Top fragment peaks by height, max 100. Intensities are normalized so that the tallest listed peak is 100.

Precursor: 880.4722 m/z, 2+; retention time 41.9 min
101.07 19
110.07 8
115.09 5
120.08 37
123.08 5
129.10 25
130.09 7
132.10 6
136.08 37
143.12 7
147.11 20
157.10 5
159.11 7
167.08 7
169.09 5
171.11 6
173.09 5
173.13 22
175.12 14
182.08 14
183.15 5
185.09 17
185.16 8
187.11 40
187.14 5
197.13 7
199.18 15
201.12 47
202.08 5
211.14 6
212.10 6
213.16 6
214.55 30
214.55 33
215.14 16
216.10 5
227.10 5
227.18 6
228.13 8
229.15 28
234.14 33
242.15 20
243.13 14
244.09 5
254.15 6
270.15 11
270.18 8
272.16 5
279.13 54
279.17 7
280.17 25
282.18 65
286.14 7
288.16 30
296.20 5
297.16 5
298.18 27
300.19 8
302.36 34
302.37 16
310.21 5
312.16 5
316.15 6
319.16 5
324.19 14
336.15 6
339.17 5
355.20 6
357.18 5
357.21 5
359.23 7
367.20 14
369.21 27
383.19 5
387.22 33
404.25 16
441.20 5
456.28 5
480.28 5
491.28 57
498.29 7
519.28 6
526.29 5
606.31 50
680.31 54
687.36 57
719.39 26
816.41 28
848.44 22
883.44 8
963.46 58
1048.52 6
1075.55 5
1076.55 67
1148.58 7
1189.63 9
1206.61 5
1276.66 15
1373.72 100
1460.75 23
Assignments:
147.11  y1
234.14  y2
404.25  y4
491.28  y5
606.31  y6
719.39  y7
848.44  y8
963.46  y9
1076.55  y10
1189.63  y11
1276.66  y12
1373.72  y13
687.36  y13++
1460.75  y14
187.11  b2
300.19  b3
387.22  b4
129.10  y1-H2O
130.09  y1-NH3
282.18  b3-H2O
369.21  b4-H2O
159.11  a2
359.23  a4
143.12  internal GI-CO
157.10  internal SP-CO
167.08  internal SP-H2O
171.11  internal GI
173.13  internal SL-CO
185.09  internal SP
199.18  internal II-CO
201.12  internal SL
215.14  internal EL-CO
227.18  internal II
243.13  internal EL
270.15  internal SLS-H2O
280.17  internal LSP-H2O
288.16  internal SLS
298.18  internal LSP
316.15  internal LN(deam)S
526.29  internal PSIID
Interpretation: VSLSPSIIDELN(deam)SGISK (99%)
Monoisotopic mass: 1758.9251 Da
Precursor error: +2.7 ppm
Cleavages seen: 14 of 16
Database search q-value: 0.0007
Precursor neutral mass: 1758.930 Da
Order taken from the database: V1-S2, G14-I15

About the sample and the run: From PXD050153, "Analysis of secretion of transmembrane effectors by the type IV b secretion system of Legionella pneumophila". Origin (species): Legionella pneumophila. Proteins were digested with trypsin. Mass spectrometer Q Exactive, fragmentation HCD.